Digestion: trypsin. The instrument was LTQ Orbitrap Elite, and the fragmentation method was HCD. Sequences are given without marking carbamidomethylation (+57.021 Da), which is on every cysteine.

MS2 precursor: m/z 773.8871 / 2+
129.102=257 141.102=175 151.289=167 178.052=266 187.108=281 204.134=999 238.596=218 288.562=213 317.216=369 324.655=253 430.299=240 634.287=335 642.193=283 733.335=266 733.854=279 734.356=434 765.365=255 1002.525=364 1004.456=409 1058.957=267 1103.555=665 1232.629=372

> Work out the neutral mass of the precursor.
1545.760 Da, i.e. (m/z − 1.00728) × 2.

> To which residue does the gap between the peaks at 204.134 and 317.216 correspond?
Spacing 113.082 -> leucine or isoleucine (L/I), residue mass 113.084.

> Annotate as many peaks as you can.
* 204.134 = y_2
* 1103.555 = y_10
* 1232.629 = y_11
* 317.216 = y_3
* 1002.525 = y_9
* 187.108 = b_2
* 129.102 = y_1-H2O
* 765.365 = precursor-NH3 2+
* 430.299 = y_4

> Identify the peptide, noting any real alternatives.
VSQETNNQSELIGK 0.99

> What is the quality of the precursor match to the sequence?
The m/z should be 773.8890 in theory, so the error is -2.5 ppm.

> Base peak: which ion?
The identity of the m/z 204.134 peak is y_2: the last 2 residues (GK), charge 1+.